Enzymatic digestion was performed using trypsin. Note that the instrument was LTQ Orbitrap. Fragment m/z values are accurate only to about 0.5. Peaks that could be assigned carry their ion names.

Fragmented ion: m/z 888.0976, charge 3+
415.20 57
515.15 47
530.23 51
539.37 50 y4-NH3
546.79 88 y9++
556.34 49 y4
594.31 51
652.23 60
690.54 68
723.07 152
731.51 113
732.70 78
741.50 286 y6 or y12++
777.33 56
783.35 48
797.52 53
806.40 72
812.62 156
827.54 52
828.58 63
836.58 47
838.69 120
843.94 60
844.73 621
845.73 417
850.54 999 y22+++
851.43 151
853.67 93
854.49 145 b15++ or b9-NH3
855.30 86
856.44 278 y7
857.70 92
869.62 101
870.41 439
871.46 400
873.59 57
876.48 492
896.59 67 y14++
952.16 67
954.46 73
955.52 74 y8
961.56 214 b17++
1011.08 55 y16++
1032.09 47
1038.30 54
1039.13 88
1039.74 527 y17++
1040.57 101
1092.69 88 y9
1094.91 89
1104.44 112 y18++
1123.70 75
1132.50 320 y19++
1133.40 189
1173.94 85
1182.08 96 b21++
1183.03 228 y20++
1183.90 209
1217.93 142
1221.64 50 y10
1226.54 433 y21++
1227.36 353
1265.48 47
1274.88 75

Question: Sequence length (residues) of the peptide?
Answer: 23 amino acid residues.

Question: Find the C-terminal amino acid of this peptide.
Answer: The residue is lysine (K).

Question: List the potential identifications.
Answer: LPSTGEGTQFYLFEHVDNAQQFK[Label:13C(6)] [confident, 99%]

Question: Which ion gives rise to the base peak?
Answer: m/z 850.54 is labelled y22+++, which refers to the last 22 residues (PSTGEGTQFYLFEHVDNAQQFK), charge 3+.

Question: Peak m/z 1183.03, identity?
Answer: That's y20++ at m/z 1183.03, in other words the last 20 residues (TGEGTQFYLFEHVDNAQQFK), charge 2+.